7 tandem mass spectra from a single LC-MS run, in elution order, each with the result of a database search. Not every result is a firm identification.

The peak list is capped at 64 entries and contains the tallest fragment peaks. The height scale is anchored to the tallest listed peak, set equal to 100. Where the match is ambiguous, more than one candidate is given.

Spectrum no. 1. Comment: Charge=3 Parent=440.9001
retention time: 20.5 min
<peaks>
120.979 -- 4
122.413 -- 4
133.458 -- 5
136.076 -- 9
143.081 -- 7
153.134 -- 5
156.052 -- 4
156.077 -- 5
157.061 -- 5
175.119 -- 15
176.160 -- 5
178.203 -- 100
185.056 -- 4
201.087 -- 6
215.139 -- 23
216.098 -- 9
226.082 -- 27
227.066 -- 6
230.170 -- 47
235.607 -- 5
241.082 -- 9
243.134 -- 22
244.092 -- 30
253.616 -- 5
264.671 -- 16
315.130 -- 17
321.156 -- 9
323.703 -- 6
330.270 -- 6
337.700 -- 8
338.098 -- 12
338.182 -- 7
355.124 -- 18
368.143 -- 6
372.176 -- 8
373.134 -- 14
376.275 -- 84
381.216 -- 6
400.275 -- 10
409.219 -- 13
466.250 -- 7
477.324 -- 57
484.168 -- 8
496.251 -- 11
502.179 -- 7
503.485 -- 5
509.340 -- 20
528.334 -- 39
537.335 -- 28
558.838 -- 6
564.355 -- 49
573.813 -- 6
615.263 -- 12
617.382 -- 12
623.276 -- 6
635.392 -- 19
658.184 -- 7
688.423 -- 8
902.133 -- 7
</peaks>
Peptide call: LEENEAASTK[TMT6plex]
Confidence: 0.99
Other contenders: nothing close
Calculated mass: 1319.6772 Da; Intensity explained: 43%; Species: Mus musculus
Labelled peaks: 376.275 [y1]; 477.324 [y2]; 564.355 [y3]; 635.392 [y4]; 243.134 [b2]; 372.176 [b3]; 615.263 [b5]; 617.382 [y4-H2O]; 688.423 [y5-H2O]; 215.139 [a2]; 315.130 [internal-NEA]; 355.124 [internal-EEN-H2O]; 373.134 [internal-EEN]; 502.179 [internal-EENE]; 230.170 [tag ion]

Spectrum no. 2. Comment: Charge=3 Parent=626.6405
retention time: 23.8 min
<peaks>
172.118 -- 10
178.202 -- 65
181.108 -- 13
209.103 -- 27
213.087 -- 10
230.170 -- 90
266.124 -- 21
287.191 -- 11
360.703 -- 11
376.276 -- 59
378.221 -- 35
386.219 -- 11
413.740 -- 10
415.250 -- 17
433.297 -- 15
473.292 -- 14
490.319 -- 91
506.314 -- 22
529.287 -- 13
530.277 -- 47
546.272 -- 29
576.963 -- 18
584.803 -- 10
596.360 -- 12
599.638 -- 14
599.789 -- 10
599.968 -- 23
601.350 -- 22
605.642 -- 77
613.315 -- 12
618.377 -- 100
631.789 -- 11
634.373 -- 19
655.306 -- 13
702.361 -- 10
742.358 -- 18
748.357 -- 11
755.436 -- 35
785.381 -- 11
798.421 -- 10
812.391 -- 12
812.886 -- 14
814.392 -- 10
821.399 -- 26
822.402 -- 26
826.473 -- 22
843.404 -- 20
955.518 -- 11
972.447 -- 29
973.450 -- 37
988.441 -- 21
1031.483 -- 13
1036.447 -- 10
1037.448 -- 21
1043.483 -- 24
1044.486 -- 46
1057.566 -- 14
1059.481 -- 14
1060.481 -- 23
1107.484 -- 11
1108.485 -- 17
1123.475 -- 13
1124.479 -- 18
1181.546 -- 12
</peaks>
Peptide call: [TMT6plex]-GQDM[Dioxidation]ETEAHQNK[TMT6plex]
Confidence: 0.90
Other contenders: nothing close
Calculated mass: 1876.8991 Da; Intensity explained: 39%; Species: Mus musculus
Labelled peaks: 376.276 [y1]; 490.319 [y2]; 618.377 [y3]; 755.436 [y4]; 378.221 [y4++]; 826.473 [y5]; 413.740 [y5++]; 955.518 [y6]; 287.191 [b1]; 415.250 [b2]; 530.277 [b3]; 1123.475 [b8]; 473.292 [y2-NH3]; 601.350 [y3-NH3]; 230.170 [tag ion]; 1124.479 [b8 isotope]

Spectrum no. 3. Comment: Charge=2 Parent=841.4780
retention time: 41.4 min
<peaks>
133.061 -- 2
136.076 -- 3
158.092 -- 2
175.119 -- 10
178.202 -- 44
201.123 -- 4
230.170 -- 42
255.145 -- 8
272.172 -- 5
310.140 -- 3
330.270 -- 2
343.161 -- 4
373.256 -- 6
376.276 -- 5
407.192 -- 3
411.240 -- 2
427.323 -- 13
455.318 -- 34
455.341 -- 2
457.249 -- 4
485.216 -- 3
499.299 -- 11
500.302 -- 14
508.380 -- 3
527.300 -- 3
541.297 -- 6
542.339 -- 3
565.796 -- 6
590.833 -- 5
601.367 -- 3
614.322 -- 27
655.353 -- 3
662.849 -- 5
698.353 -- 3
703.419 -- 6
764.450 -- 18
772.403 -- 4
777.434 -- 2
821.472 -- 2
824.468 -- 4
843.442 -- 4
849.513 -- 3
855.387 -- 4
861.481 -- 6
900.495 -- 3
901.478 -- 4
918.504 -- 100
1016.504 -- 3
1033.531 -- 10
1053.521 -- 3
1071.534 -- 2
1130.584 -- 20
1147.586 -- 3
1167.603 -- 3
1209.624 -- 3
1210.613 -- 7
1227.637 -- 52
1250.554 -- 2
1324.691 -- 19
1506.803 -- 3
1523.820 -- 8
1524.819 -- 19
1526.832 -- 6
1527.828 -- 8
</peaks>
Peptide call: K[TMT6plex]PPPDGPYVEVVR
Confidence: 0.75
Other contenders: [TMT6plex]-KPPPDGPYVEVVR, 0.25
Species: Mus musculus
Labelled peaks for the leading candidate: 175.119 [y1]; 373.256 [y3]; 601.367 [y5]; 861.481 [y7]; 918.504 [y8]; 1033.531 [y9]; 1130.584 [y10]; 565.796 [y10++]; 1227.637 [y11]; 614.322 [y11++]; 1324.691 [y12]; 662.849 [y12++]; 455.318 [b2]; 764.450 [b5]; 821.472 [b6]; 411.240 [b6++]; 541.297 [b8++]; 590.833 [b9++]; 655.353 [b10++]; 158.092 [y1-NH3]; 900.495 [y8-H2O]; 901.478 [y8-NH3]; 1016.504 [y9-NH3]; 1209.624 [y11-H2O]; 1210.613 [y11-NH3]; 330.270 [a1]; 427.323 [a2]; 310.140 [internal-PPD]; 407.192 [internal-PPPD]; 136.076 [immonium Y]; 230.170 [tag ion]

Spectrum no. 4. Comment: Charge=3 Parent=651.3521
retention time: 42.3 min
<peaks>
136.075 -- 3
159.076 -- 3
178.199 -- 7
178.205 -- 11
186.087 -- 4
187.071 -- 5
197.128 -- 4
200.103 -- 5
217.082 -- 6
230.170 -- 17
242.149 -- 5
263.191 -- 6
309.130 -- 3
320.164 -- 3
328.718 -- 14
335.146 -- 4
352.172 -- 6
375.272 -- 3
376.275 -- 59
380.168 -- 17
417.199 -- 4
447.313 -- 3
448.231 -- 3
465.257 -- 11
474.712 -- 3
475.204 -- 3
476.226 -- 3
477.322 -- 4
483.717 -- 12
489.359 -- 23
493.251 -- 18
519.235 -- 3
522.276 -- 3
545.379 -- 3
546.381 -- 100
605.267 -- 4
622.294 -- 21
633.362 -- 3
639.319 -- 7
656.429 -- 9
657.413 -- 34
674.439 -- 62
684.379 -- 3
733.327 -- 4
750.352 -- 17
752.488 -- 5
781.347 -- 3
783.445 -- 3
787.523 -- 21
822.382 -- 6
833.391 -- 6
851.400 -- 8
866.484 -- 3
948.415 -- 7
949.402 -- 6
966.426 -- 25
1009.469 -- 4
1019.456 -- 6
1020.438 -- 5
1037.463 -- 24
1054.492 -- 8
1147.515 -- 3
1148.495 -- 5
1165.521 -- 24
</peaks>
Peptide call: ANGHLEQTDAQIQGLK[TMT6plex]
Confidence: 0.99
Other contenders: nothing close
Calculated mass: 1951.0326 Da; Intensity explained: 85%; Species: Mus musculus
Labelled peaks: 376.275 [y1]; 489.359 [y2]; 546.381 [y3]; 674.439 [y4]; 787.523 [y5]; 186.087 [b2]; 380.168 [b4]; 493.251 [b5]; 622.294 [b6]; 750.352 [b7]; 851.400 [b8]; 966.426 [b9]; 483.717 [b9++]; 1037.463 [b10]; 519.235 [b10++]; 1165.521 [b11]; 656.429 [y4-H2O]; 657.413 [y4-NH3]; 476.226 [b5-NH3]; 605.267 [b6-NH3]; 733.327 [b7-NH3]; 833.391 [b8-H2O]; 417.199 [b8-H2O++]; 948.415 [b9-H2O]; 949.402 [b9-NH3]; 474.712 [b9-H2O++]; 475.204 [b9-NH3++]; 1019.456 [b10-H2O]; 1020.438 [b10-NH3]; 1147.515 [b11-H2O]; 1148.495 [b11-NH3]; 352.172 [a4]; 465.257 [a5]; 1009.469 [a10]; 159.076 [internal-DA-CO]; 187.071 [internal-DA]; 200.103 [internal-AQ]; 217.082 [internal-TD]; 242.149 [internal-QI]; 309.130 [internal-NGH]; 230.170 [tag ion]

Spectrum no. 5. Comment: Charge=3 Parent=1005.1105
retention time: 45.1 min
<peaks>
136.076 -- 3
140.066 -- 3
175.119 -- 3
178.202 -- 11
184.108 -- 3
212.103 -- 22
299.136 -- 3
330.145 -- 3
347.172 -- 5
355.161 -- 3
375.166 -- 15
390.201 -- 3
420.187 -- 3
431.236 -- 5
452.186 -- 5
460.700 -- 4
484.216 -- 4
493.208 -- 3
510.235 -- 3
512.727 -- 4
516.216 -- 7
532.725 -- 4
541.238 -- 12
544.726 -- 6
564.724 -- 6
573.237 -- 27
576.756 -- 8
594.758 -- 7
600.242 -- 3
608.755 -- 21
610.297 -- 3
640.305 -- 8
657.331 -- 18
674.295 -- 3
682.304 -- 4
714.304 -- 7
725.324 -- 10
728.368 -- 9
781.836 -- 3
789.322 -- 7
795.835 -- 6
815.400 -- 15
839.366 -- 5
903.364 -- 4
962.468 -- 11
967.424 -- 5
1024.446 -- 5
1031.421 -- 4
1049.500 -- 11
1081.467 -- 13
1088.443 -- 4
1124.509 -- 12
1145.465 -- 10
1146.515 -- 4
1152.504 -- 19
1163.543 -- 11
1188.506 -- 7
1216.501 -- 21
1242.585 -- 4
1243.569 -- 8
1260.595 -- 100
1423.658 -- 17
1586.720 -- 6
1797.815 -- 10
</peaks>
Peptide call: [TMT6plex]-C[Carbamidomethyl]M[Oxidation]HDNQGGAPNYYPNSFSAPEQQR
Confidence: 0.95
Other contenders: nothing close
Calculated mass: 3012.3082 Da; Intensity explained: 84%; Species: Mus musculus
Labelled peaks: 175.119 [y1]; 431.236 [y3]; 657.331 [y5]; 728.368 [y6]; 815.400 [y7]; 962.468 [y8]; 1049.500 [y9]; 1163.543 [y10]; 1260.595 [y11]; 1423.658 [y12]; 1586.720 [y13]; 1797.815 [y15]; 390.201 [b1]; 674.295 [b3]; 789.322 [b4]; 903.364 [b5]; 452.186 [b5++]; 1031.421 [b6]; 516.216 [b6++]; 1088.443 [b7]; 544.726 [b7++]; 1145.465 [b8]; 573.237 [b8++]; 1216.501 [b9]; 608.755 [b9++]; 714.304 [b11++]; 795.835 [b12++]; 640.305 [y5-NH3]; 1146.515 [y10-NH3]; 1242.585 [y11-H2O]; 1243.569 [y11-NH3]; 610.297 [b3-CH4SO]; 725.324 [b4-CH4SO]; 839.366 [b5-CH4SO]; 967.424 [b6-CH4SO]; 1024.446 [b7-CH4SO]; 1081.467 [b8-CH4SO]; 564.724 [b8-NH3++]; 1152.504 [b9-CH4SO]; 600.242 [b9-NH3++]; 1188.506 [a9]; 184.108 [internal-PN-CO]; 212.103 [internal-PN]; 299.136 [internal-PNS]; 355.161 [internal-PEQ]; 375.166 [internal-PNY]; 136.076 [immonium Y]

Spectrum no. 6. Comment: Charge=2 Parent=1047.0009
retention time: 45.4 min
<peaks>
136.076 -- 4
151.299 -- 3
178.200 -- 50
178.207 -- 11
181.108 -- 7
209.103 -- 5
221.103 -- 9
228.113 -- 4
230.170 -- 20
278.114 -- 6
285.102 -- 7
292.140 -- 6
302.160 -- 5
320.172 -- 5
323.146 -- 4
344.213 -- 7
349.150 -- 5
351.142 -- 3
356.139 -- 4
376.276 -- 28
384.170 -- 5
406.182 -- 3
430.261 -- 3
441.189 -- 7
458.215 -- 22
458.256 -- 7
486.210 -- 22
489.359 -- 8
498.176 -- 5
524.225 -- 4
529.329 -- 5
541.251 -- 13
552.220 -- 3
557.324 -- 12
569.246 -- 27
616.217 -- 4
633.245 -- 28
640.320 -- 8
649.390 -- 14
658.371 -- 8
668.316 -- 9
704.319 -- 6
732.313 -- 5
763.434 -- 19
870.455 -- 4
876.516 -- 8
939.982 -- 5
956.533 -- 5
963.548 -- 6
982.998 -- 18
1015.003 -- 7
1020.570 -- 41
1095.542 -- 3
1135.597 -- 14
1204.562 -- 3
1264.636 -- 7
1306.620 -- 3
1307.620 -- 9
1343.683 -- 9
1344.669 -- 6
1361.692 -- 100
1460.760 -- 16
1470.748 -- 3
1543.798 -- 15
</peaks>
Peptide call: YNAHM[Oxidation]VPEDGSLNC[Carbamidomethyl]LK[TMT6plex]
Confidence: 0.99
Other contenders: nothing close
Calculated mass: 2091.9921 Da; Intensity explained: 67%; Species: Mus musculus
Labelled peaks: 376.276 [y1]; 489.359 [y2]; 649.390 [y3]; 763.434 [y4]; 876.516 [y5]; 963.548 [y6]; 1020.570 [y7]; 1135.597 [y8]; 1264.636 [y9]; 1361.692 [y10]; 1460.760 [y11]; 278.114 [b2]; 349.150 [b3]; 486.210 [b4]; 633.245 [b5]; 732.313 [b6]; 1343.683 [y10-H2O]; 1344.669 [y10-NH3]; 1543.798 [y12-CH4SO]; 569.246 [b5-CH4SO]; 616.217 [b5-NH3]; 668.316 [b6-CH4SO]; 458.215 [a4]; 704.319 [a6]; 1015.003 [prec-CH4SO++]; 181.108 [internal-AH-CO]; 209.103 [internal-AH]; 285.102 [internal-HM[Oxidation]]; 323.146 [internal-NAH]; 356.139 [internal-AHM[Oxidation]]; 384.170 [internal-HM[Oxidation]V]; 136.076 [immonium Y]; 230.170 [tag ion]

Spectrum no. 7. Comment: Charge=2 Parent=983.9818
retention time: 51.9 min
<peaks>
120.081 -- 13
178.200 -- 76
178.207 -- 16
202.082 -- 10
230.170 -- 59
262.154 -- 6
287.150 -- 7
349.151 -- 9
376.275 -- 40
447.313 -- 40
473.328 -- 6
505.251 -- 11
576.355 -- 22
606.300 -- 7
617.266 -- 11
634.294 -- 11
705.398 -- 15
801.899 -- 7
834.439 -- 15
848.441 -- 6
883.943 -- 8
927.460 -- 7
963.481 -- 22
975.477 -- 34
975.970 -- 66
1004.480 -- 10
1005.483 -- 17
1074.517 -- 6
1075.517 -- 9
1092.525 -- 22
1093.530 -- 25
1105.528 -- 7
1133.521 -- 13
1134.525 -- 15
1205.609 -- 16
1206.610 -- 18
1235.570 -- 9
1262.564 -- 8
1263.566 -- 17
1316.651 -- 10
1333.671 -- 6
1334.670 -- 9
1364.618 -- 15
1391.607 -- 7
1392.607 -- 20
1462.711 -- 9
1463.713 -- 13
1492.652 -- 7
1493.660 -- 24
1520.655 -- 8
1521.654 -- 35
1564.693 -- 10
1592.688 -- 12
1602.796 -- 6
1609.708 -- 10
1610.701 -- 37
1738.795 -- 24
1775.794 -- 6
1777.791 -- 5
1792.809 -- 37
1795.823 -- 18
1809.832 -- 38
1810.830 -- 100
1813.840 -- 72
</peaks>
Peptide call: NSFREQLEEEEEAK[TMT6plex]
Confidence: 0.99
Other contenders: nothing close
Calculated mass: 1965.9483 Da; Intensity explained: 39%; Species: Mus musculus
Labelled peaks: 376.275 [y1]; 447.313 [y2]; 576.355 [y3]; 705.398 [y4]; 834.439 [y5]; 963.481 [y6]; 1092.525 [y7]; 1205.609 [y8]; 1333.671 [y9]; 1462.711 [y10]; 202.082 [b2]; 349.151 [b3]; 505.251 [b4]; 634.294 [b5]; 1004.480 [b8]; 1133.521 [b9]; 1262.564 [b10]; 1391.607 [b11]; 1520.655 [b12]; 1074.517 [y7-H2O]; 1316.651 [y9-NH3]; 617.266 [b5-NH3]; 606.300 [a5]; 1105.528 [a9]; 1492.652 [a12]; 120.081 [immonium F]; 230.170 [tag ion]; 1093.530 [y7 isotope]; 1134.525 [b9 isotope]; 1206.610 [y8 isotope]; 1334.670 [y9 isotope]; 1463.713 [y10 isotope]

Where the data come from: The sample under study is from Mus musculus. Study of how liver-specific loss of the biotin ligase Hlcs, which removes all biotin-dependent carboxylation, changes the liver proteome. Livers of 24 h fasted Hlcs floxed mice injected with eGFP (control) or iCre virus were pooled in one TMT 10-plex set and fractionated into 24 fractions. Sample details: run type: fraction series; material: liver; genotype: Hlcs floxed; time: 24 h fasted; tmt mix: eGFP-injected control and iCre-injected Hlcs liver knockout; fraction: 22. enzyme=trypsin. Instrument: Orbitrap Fusion Lumos, HCD.